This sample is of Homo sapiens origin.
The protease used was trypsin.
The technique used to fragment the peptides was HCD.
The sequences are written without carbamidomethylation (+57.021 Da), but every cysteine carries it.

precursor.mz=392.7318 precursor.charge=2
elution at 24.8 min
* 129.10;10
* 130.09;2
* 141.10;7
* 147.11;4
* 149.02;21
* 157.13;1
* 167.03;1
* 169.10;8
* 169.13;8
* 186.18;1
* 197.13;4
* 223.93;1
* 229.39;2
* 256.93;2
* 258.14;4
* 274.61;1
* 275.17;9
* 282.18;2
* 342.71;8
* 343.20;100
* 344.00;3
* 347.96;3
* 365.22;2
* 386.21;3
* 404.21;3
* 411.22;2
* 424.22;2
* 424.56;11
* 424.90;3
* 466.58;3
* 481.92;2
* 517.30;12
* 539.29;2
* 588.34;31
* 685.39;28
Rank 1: VPAIQ(+0.98)QK - very high
Modifications: deamidation on Q5
Error: -0.0 ppm
Cleavages seen: 6 of 6
Protein match: WASH complex subunit 3 (WASHC3, Q9Y3C0)
Residues: 18-24
Species: Homo sapiens
Precursor neutral mass: 783.449 Da
Stretches of unproven order: none
Peak labels: y6++ at 343.20, y5 at 588.34, y6 at 685.39, y4 at 517.30, y1-H2O at 129.10, y2 at 275.17, int. PA at 169.10, a2 at 169.13, int. PA-CO at 141.10, y2-NH3 at 258.14, b2 at 197.13, y1 at 147.11, y3-H2O at 386.21, y3 at 404.21, int. PAIQ(+0.98) at 411.22, y1-NH3 at 130.09, int. PAI at 282.18, int. PAIQ(+0.98)Q at 539.29